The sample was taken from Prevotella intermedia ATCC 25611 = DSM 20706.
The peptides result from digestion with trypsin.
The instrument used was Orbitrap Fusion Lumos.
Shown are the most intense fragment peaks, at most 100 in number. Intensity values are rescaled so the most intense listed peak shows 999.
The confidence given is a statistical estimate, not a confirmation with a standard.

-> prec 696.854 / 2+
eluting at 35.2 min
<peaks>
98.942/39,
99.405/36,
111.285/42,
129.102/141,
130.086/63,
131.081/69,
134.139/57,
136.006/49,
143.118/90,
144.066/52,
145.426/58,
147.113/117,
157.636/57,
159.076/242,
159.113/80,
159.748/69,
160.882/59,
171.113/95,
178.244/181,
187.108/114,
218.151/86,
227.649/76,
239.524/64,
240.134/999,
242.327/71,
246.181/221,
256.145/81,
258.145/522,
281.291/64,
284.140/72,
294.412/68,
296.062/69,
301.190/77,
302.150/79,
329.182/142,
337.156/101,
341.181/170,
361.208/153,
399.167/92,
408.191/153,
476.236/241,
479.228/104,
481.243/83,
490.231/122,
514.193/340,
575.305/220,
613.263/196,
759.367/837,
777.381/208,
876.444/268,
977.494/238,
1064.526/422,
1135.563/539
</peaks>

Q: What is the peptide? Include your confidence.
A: ASVASTVW(ox)VDDVK [90%]

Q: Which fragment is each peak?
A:
| m/z | ion |
|---|---|
| 129.102 | y1-H2O |
| 130.086 | y1-NH3 |
| 131.081 | a2 |
| 143.118 | internal VA-CO |
| 147.113 | y1 |
| 159.076 | b2 |
| 159.113 | internal SV-CO |
| 171.113 | internal VA |
| 187.108 | internal SV |
| 240.134 | b3-H2O |
| 246.181 | y2 |
| 258.145 | b3 |
| 301.190 | a4 |
| 302.150 | internal VW(ox) |
| 329.182 | b4 |
| 361.208 | y3 |
| 476.236 | y4 |
| 490.231 | internal STVW(ox) |
| 575.305 | y5 |
| 759.367 | y6-H2O |
| 777.381 | y6 |
| 876.444 | y7 |
| 977.494 | y8 |
| 1064.526 | y9 |
| 1135.563 | y10 |

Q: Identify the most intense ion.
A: The ion b3-H2O accounts for m/z 240.134: the first 3 residues (ASV), charge 1+ after loss of water.

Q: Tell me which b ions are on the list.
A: b2, b3 and b4.